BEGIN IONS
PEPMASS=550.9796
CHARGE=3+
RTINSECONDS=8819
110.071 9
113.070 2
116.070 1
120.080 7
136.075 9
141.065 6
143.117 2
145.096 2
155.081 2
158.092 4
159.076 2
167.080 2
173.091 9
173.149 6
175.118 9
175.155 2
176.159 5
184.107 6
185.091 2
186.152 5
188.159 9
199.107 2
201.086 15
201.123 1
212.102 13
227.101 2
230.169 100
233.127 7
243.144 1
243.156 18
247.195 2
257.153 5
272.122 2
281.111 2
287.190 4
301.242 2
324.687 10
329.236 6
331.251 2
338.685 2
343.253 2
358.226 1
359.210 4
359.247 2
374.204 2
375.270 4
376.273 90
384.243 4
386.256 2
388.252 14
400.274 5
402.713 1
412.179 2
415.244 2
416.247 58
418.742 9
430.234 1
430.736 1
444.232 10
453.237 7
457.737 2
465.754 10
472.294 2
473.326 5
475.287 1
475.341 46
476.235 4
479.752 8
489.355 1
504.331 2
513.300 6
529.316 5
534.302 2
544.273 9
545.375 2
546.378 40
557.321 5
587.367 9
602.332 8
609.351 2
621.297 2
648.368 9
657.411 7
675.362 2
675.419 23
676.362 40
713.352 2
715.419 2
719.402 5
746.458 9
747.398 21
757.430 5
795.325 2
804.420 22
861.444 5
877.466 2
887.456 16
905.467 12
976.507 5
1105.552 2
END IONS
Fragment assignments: imm(Y) 136.075 | int(GT-H2O) 141.065 | int(TA-CO) 145.096 | int(TA-H2O) 155.081 | int(GT) 159.076 | int(TA) 173.091 | int(AE) 201.086 | intact tag 230.169 | int(AEA) 272.122 | y1-NH3+ 359.247 | y1+ 376.273 | a1+ 388.252 | b1+ 416.247 | y2+ 475.341 | b2+ 513.300 | y3+ 546.378 | a3+ 648.368 | y4-H2O+ 657.411 | y4+ 675.419 | b3+ 676.362 | a4+ 719.402 | y5+ 746.458 | b4+ 747.398 | b5+ 804.420 | a6+ 877.466 | b6-H2O+ 887.456 | b6+ 905.467 | b7+ 976.507 | b8+ 1105.552
Peptide: (tmt)-WPYAGTAEAVK(tmt), 99%
Formula: C72[13C]8H121N15[15N]2O20 | Bonds covered: 10 of 10 | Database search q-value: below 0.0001 | Precursor neutral mass: 1649.917 Da | Order not shown by the fragments: none

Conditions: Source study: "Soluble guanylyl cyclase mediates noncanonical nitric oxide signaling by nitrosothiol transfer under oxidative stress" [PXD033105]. Organisms in this study: Mus musculus and Rattus norvegicus. The proteins had been digested by trypsin. MS used: Q Exactive HF.